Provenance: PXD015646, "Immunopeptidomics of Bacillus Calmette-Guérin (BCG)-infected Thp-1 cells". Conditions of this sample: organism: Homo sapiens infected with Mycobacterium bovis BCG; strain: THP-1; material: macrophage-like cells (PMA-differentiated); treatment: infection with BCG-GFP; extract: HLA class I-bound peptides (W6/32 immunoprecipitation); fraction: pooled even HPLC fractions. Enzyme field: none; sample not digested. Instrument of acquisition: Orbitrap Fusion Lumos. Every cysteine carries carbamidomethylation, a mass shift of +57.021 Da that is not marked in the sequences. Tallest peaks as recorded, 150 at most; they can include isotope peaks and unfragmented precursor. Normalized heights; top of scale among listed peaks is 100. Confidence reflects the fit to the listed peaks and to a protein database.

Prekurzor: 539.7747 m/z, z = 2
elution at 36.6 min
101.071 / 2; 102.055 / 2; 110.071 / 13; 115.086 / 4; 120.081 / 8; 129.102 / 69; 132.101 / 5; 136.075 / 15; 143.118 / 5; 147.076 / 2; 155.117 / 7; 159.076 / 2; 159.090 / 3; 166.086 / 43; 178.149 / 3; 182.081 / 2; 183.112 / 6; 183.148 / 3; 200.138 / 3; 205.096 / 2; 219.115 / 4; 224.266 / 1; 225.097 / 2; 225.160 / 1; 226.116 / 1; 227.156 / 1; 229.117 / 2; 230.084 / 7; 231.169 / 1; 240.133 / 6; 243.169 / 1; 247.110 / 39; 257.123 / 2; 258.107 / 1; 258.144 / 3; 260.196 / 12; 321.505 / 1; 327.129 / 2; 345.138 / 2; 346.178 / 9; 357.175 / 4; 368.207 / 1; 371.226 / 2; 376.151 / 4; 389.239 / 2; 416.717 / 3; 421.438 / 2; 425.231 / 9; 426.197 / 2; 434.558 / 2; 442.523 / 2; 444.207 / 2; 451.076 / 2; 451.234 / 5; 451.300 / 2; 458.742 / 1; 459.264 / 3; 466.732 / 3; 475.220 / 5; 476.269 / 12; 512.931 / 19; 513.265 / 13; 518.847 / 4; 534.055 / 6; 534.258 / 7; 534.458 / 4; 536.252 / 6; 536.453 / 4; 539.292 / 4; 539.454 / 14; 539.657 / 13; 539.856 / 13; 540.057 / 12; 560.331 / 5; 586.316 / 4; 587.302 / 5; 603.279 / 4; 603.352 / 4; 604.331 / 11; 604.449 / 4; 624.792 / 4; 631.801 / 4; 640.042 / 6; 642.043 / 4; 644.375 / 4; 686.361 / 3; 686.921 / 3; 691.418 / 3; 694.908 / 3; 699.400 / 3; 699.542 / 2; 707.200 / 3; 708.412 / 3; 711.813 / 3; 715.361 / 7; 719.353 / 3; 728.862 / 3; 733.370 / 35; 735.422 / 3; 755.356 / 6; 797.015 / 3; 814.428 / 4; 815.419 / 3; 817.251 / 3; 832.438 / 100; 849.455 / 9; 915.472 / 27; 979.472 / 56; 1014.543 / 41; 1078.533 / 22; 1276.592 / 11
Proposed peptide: VM(+15.99)VEQSEKL (prob. 99%)
Calculated monoisotopic mass: 1077.5376 Da | Mass error: -2.6 ppm | Protein: F-box DNA helicase 1 (FBH1, Q8NFZ0) | Precursor neutral mass: 1077.535 Da | Residues the ladder does not order: none
Labelled peaks: 101.071 immonium Q, 102.055 immonium E, 132.101 y1, 183.112 b2-CH4SO, 219.115 a2, 243.169 y2-NH3, 247.110 b2, 260.196 y2, 327.129 int. EQS-H2O, 345.138 int. EQS, 346.178 b3, 357.175 int. VEQ, 371.226 y3-H2O, 376.151 int. M(+15.99)VE, 389.239 y3, 444.207 int. VEQS, 475.220 b4, 476.269 y4, 586.316 y5-H2O, 587.302 y5-NH3, 603.279 b5, 604.331 y5, 715.361 y6-H2O, 733.370 y6, 755.356 b7-CH4SO, 814.428 y7-H2O, 815.419 y7-NH3, 832.438 y7, 915.472 y8-CH4SO, 979.472 y8, 1078.533 p